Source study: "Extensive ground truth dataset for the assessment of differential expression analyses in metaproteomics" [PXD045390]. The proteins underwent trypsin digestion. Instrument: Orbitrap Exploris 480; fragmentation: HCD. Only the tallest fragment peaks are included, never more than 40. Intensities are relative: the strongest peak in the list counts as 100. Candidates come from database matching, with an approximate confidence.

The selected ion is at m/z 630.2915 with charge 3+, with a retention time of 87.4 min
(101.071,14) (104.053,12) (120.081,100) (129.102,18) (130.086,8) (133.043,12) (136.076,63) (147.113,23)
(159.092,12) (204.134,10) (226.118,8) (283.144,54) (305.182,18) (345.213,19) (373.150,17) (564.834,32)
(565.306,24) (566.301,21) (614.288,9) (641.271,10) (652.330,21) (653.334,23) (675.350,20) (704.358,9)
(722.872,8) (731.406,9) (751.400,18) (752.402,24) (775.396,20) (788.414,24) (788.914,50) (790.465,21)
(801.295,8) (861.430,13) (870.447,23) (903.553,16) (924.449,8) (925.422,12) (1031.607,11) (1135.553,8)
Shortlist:
1. EHM[Oxidation]GGIC[Carbamidomethyl]LNWGC[Carbamidomethyl]IPTK (90%)
Elemental formula: C80H125N23O24S3
Mass error: +5.1 ppm
Matched intensity: 19%
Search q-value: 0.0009
Measured neutral mass: 1887.853 Da
Order not fixed by the main ion series: E1-I6, L8-N9, G11-I13, P14-T15
Annotation: 104.05 imm M, 129.10 y1-H2O, 130.09 y1-NH3, 133.04 imm C(cam), 147.11 y1, 159.09 imm W, 345.21 y3, 641.27 b6, 675.35 y6, 801.30 b7, 861.43 y7